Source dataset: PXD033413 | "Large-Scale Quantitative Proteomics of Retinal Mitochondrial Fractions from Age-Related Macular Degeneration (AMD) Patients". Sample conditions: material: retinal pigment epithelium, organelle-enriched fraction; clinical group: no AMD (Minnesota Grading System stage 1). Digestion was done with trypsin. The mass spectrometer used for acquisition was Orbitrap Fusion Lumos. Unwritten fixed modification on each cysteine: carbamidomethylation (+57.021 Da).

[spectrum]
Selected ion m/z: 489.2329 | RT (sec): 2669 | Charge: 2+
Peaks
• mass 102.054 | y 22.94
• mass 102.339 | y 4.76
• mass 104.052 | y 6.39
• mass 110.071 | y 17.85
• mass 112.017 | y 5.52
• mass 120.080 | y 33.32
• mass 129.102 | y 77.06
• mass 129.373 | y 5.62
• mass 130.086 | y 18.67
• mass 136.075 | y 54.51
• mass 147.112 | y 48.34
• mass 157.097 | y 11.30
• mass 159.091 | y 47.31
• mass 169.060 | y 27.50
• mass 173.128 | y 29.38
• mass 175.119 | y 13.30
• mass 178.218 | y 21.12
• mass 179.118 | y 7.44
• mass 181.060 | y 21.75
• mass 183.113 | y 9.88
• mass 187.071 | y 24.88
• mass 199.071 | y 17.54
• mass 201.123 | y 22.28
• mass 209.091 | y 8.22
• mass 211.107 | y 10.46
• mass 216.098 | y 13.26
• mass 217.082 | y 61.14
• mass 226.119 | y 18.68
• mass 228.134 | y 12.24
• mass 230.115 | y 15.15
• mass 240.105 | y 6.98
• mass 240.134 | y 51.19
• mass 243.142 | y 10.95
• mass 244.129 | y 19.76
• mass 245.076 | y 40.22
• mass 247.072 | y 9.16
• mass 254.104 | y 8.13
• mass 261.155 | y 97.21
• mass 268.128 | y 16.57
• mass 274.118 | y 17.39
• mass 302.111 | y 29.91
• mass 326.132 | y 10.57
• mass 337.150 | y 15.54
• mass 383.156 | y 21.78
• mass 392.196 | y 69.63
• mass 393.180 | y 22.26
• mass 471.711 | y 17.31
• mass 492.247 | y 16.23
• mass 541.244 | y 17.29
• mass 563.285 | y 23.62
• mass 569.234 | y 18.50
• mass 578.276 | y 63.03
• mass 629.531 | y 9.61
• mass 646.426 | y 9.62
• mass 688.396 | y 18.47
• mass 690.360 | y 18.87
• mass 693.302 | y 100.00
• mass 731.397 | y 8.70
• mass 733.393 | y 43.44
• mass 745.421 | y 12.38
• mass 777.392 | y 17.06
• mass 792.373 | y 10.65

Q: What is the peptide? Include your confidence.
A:
1. DEGLAVMDK - 0.99

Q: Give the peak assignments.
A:
mz,ion
102.054,Imm-E
104.052,Imm-M
129.102,y1-H2O
130.086,y1-NH3
147.112,y1
217.082,a2
244.129,y2-H2O
245.076,b2
393.180,y3
492.247,y4
563.285,y5
733.393,y7
Likely co-fragmented peptide: EGVDWMNK/2 at m/z 489.72, with b2 187.071, y2 261.155, y3 392.196, y4 578.276, y5 693.302, y6 792.373